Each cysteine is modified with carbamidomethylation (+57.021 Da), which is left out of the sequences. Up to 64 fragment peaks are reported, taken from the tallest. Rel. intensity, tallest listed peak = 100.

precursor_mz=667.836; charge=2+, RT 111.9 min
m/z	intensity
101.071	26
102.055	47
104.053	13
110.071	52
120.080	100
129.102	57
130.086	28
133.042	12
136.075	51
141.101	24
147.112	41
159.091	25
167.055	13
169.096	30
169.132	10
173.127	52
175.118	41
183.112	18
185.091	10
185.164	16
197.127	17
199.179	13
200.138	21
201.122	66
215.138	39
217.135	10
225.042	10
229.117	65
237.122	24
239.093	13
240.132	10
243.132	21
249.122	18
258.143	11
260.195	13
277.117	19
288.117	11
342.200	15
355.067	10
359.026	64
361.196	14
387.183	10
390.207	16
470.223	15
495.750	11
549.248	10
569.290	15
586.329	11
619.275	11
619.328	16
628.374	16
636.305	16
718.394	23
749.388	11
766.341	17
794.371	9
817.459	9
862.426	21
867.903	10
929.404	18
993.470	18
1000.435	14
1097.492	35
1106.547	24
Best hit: VELMNEVEMLK
Confidence: 99%
Molecular formula: C57H99N13O19S2
Bonds covered: 5 of 10
Protein's organism: Sparus aurata
Precursor neutral mass: 1333.657 Da
Order taken from the database: V1-E2, N5-M9
Matched peaks: 102.055 -> Imm-E; 104.053 -> Imm-M; 129.102 -> y1-H2O; 130.086 -> y1-NH3; 147.112 -> y1; 201.122 -> a2; 229.117 -> b2; 260.195 -> y2; 342.200 -> b3; 862.426 -> y7; 993.470 -> y8; 1106.547 -> y9

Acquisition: Material from Sparus aurata was analysed. Sample conditions: material: skin mucus; treatment: hypoxia. Peptides were generated by digestion with trypsin. Note that the instrument was Q Exactive.